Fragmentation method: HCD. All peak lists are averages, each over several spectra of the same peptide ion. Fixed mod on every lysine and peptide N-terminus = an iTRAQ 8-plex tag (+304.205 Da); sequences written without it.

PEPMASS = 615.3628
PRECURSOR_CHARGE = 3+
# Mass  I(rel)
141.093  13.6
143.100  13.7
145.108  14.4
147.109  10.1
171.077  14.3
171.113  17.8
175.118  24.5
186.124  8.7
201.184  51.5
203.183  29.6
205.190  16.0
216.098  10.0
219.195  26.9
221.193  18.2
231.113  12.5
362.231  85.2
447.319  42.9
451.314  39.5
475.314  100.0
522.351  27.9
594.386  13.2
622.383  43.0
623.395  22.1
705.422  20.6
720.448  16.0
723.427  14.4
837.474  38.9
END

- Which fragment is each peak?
  216.098 [internal-TN]; 362.231 [b1]; 447.319 [a2]; 451.314 [y1]; 475.314 [b2]; 522.351 [y2]; 594.386 [a3]; 622.383 [b3]; 623.395 [y3]; 705.422 [b4-H2O]; 720.448 [y4]; 723.427 [b4]; 837.474 [b5]

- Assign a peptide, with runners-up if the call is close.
  GIFTNVTSPTAK
Probability: 99%